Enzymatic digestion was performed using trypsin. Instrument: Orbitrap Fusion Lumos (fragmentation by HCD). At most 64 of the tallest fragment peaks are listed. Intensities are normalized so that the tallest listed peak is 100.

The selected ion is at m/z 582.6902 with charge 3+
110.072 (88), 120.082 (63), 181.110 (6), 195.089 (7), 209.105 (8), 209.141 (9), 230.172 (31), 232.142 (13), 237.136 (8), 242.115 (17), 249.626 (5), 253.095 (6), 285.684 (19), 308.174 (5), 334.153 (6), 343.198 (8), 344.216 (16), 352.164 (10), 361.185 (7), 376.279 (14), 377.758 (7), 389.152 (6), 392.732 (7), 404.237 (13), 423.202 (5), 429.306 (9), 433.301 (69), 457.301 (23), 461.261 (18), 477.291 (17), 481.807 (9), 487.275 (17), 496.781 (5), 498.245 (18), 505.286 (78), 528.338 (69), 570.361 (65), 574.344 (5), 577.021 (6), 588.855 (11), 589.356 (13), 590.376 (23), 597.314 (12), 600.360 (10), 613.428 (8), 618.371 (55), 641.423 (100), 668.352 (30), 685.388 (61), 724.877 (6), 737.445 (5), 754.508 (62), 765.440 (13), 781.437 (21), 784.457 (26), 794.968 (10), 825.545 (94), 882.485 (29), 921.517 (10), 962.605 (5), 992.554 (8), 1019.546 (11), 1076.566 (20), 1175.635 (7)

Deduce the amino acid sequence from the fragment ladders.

The precursor's neutral mass is 1745.049 Da, given m/z 582.6902 and charge 3+.

The y ladder begins at 19.018 (water plus a proton) and is read from the C-terminus:
y1 376.279: +357.261 = K(+229.16)
y2 433.301: +57.022 = G
y3 570.361: +137.060 = H
y4 685.388: +115.027 = D
y5 784.457: +99.069 = V
y6 921.517: +137.060 = H
y7 992.554: +71.037 = A
Remainder from the last y ion to MH+: 753.50 = a gap, not read here

The b ions, taken from the N-terminus, build up from a proton (1.007):
b1 344.216: +343.209 = N with the terminal +229.16
b2 457.301: +113.085 = L/I
b3 528.338: +71.037 = A
b4 641.423: +113.085 = L/I
b5 754.508: +113.085 = L/I
b6 825.545: +71.037 = A
b7 962.605: +137.060 = H

The match is [TMT6plex]-NIAIIAHVDHGK[TMT6plex] (calculated mass 1745.035 Da). The ladders do not distinguish L from I.

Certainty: 0.99
Interpreted peaks:
m/z 110.072: Imm-H
m/z 181.110: AH-CO internal
m/z 195.089: HG internal
m/z 209.105: AH internal
m/z 209.141: HV-CO internal
m/z 230.172: whole tag
m/z 237.136: HV internal
m/z 253.095: DH internal
m/z 285.684: y3++
m/z 308.174: AHV internal
m/z 343.198: y4++
m/z 344.216: b1
m/z 352.164: HVD internal
m/z 376.279: y1
m/z 392.732: y5++
m/z 423.202: AHVD internal
m/z 429.306: a2
m/z 433.301: y2
m/z 457.301: b2
m/z 461.261: y6++
m/z 481.807: b7++
m/z 496.781: y7++
m/z 528.338: b3
m/z 570.361: y3
m/z 588.855: b9++
m/z 589.356: b9++ 13C
m/z 613.428: a4
m/z 641.423: b4
m/z 685.388: y4
m/z 754.508: b5
m/z 784.457: y5
m/z 825.545: b6
m/z 921.517: y6
m/z 962.605: b7
m/z 992.554: y7